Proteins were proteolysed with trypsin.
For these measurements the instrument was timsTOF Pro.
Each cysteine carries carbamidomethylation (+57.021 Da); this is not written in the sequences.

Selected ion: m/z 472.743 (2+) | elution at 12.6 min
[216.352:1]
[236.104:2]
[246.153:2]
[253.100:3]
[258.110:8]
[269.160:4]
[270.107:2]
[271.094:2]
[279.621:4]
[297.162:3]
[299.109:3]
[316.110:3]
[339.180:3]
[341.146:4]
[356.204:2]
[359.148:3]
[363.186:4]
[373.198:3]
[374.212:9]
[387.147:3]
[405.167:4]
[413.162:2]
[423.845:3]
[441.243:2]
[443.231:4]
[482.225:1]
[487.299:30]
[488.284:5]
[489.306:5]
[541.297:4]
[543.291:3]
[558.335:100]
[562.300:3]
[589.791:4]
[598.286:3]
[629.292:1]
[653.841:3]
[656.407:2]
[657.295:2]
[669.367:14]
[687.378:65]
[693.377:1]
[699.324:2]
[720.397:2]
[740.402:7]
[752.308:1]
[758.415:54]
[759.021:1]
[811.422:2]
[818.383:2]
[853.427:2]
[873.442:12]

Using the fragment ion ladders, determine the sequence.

The precursor ion at m/z 472.743 carries charge 2+, so its neutral mass is 943.471 Da.

y series, read from the C-terminus, beginning at water plus a proton (19.018):
y2 246.153: +227.135 = maybe A + R, or L/I + N, or Q + V; order not shown
y3 374.212: +128.059 = Q
y4 487.299: +113.087 = L/I
y5 558.335: +71.036 = A
y6 687.378: +129.043 = E
y7 758.415: +71.037 = A
y8 873.442: +115.027 = D
MH+ - last y ion: 71.04 = A

b ions: N-terminus first, starting mass one proton (1.007):
b 258.110: +257.103 = maybe A + W, or C(+57.02) + P, or E + Q; order not shown
b 387.147: +129.037 = E
b 699.324: +312.177 = unidentified residues
Remaining mass between the last b ion and MH+ - H2O: 227.14 = maybe A + R, or K + V, or L/I + N, or Q + V; order not shown

That gives ADAEALQ[227.135 Da]; these steps do not settle the rest. I and L are not distinguished.

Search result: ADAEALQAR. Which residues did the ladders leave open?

227.135: AR, 227.138 by calculation
The whole peptide comes to 943.472 Da, against 943.471 measured.

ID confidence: confident, 99%
What each peak is: y5 (558.335); y6 (687.378); y7 (758.415); y4 (487.299); y6-H2O (669.367); y8 (873.442); y3 (374.212); b3 (258.110); y7-H2O (740.402); b4 (387.147); y2 (246.153); b7 (699.324); y3-H2O (356.204)